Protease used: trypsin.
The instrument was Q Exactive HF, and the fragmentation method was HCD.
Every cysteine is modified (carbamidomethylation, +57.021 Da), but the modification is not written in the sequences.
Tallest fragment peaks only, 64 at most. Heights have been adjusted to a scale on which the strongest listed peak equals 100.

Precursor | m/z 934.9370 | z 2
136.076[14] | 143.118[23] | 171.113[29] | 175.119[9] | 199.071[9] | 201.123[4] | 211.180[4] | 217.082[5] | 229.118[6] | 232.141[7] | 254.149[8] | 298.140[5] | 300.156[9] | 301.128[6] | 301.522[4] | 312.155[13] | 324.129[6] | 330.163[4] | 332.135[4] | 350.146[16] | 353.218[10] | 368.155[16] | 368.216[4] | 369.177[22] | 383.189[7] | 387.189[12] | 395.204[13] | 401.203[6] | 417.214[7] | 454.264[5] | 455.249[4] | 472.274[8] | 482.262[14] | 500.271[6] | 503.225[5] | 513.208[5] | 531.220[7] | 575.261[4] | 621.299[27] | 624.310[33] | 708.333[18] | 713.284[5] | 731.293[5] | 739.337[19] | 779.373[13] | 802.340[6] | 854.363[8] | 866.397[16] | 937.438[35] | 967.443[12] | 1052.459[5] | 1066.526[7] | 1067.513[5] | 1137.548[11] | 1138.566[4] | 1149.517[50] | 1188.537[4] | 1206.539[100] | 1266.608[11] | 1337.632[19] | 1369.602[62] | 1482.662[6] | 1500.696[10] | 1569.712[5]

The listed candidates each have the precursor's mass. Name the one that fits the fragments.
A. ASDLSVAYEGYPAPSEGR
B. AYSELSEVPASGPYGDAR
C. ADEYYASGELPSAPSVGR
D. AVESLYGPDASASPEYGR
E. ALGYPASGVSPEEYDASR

Choice D, AVESLYGPDASASPEYGR. Matched b and y fragment ions: 4 for A, 1 for B, 3 for C, 18 for D and 1 for E.

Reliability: 0.99
Fragment matches:
mz,ion
175.12,y(1)+
232.14,y(2)+
395.20,y(3)+
621.30,y(5)+
708.33,y(6)+
779.37,y(7)+
866.40,y(8)+
937.44,y(9)+
1052.46,y(10)+
1149.52,y(11)+
575.26,y(11)++
1206.54,y(12)+
1369.60,y(13)+
1569.71,y(15)+
171.11,b(2)+
300.16,b(3)+
387.19,b(4)+
500.27,b(5)+
1188.54,y(12)-H2O+
369.18,b(4)-H2O+
482.26,b(5)-H2O+
143.12,a(2)+
472.27,a(5)+
199.07,int ES-H2O
201.12,int SL
217.08,int ES
229.12,int VE
312.16,int ESL-H2O
330.16,int ESL
136.08,immonium Y